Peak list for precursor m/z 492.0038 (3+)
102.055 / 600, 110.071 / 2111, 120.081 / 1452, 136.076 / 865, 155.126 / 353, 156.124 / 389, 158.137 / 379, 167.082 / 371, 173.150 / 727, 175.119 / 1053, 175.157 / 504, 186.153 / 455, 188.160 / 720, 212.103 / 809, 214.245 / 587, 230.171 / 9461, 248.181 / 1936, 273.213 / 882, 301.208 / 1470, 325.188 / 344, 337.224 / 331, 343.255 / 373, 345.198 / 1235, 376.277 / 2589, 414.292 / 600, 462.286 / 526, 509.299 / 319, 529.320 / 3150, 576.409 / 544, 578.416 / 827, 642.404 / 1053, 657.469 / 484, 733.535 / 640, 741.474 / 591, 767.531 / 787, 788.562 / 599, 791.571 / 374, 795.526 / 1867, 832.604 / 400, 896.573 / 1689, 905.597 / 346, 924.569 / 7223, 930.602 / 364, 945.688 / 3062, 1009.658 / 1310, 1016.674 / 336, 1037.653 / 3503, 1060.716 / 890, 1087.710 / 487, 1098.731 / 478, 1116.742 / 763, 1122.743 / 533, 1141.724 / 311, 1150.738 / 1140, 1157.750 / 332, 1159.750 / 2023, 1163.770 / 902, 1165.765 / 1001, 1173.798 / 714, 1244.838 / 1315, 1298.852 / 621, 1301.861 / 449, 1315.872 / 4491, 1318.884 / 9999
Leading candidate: (+229.16)-ALDLVK(+229.16)K(+229.16) - secure
Chemical formula: C60[13C]12H127N12[15N]3O16 | Precursor mass error: -0.2 ppm | Intensity explained: 30% | Cleavages seen: 6 of 6 | Protein: Serine/threonine-protein kinase Chk2 (CHEK2, O96017) | Position in protein: 459-465 | Species: Homo sapiens | Precursor neutral mass: 1472.990 Da
Explained peaks:
230.171,tag ion
273.213,a1
301.208,b1
376.277,y1
414.292,b2
529.320,b3
642.404,b4
733.535,y2
741.474,b5
832.604,y3
945.688,y4
1060.716,y5
1098.731,b6
1173.798,y6

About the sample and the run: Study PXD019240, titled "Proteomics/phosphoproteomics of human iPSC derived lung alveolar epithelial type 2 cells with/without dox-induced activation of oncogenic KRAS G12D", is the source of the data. The sample was obtained from Homo sapiens. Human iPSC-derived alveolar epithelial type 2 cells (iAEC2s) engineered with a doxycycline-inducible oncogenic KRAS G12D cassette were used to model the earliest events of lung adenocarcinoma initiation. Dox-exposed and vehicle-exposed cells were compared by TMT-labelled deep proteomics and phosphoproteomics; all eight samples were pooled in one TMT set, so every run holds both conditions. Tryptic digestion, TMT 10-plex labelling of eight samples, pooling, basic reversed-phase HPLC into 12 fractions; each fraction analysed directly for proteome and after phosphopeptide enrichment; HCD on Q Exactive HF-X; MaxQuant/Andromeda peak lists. Conditions of this sample: strain: iPSC line with NKX2-1 GFP and SFTPC tdTomato reporters; material: iPSC-derived alveolar epithelial type 2 cells; genotype: doxycycline-inducible KRAS G12D in AAVS1; extract: whole proteome; tmt mix: doxycycline vs vehicle. The peptides come from proteins digested with trypsin. Spectrometer: Q Exactive HF-X. Charge deconvolution was applied to those fragments whose charge was readable.